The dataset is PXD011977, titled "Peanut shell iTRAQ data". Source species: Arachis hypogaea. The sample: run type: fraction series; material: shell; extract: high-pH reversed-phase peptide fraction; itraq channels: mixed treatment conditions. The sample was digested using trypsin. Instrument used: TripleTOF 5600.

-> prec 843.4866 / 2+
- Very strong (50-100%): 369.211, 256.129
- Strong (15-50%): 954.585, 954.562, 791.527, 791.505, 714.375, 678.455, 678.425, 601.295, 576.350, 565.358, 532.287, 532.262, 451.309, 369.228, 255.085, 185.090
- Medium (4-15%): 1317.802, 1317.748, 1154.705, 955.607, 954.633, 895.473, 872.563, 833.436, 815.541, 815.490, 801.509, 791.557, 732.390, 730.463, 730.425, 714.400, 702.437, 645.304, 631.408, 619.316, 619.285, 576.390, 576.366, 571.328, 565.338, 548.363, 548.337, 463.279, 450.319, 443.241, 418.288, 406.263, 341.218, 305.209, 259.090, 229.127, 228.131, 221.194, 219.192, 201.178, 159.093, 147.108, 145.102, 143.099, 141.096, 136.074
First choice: [+42.0106]-AAAIYSLYIINK[+304.2054] (very strong, 99%)
PTMs: acetylation on the N-terminus and an iTRAQ 8-plex tag on K12
Monoisotopic mass: 1684.9707 Da
Mass error: -7.1 ppm
Share of listed intensity explained: 51%
Bonds covered: 9 of 11
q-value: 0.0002
Protein: Trafficking protein particle complex subunit (Ahy_A01g004271, A0A445AMQ1)
Neutral mass: 1684.959 Da
Residues the ladder does not order: A1-A2, N11-K12
Peaks accounted for: 256.13 is b3+, 369.21 is b4+, 185.09 is b2+, 565.36 is y2+, 954.59 is y5+, 601.30 is b6-H2O+, 714.38 is b7-H2O+, 791.53 is y4+, 678.46 is y3+, 532.29 is b5+, 341.22 is a4+, 136.07 is imm Y, 1154.71 is y7+, 228.13 is a3+, 895.47 is b8+, 305.21 is intact tag, 1317.75 is y8+, 548.34 is y2-NH3+, 619.32 is b6+, 732.39 is b7+